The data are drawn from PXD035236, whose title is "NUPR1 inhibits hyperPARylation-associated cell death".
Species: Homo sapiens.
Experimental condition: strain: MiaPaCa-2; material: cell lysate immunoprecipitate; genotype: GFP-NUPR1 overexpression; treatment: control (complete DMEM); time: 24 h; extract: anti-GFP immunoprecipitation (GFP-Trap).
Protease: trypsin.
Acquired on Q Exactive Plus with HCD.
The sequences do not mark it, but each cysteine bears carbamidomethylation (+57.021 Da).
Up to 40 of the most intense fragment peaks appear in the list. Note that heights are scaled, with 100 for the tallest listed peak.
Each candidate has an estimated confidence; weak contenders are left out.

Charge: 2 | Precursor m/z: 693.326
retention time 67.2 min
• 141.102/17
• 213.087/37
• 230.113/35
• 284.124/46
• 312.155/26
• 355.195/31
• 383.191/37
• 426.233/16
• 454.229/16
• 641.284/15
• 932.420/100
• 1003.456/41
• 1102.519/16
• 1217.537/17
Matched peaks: y(8) = 932.42 | y(9) +A = 1003.46 | y(10) +V = 1102.52 | b(3) +APD = 284.12 | b(4) +V = 383.19 | b(5) +A = 454.23 | a(2) = 141.10 | a(4) = 355.20 | a(5) = 426.23 | internal PD = 213.09 | internal PDV = 312.16
What it could be:
1. APDVAPEEVDESK (90%)
Elemental formula: C58H92N14O25 | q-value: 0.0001 | Protein: Neurabin-2 (PPP1R9B, Q96SB3) | Species: Homo sapiens | Residues whose order the peaks leave open: A1-D3, P6-K13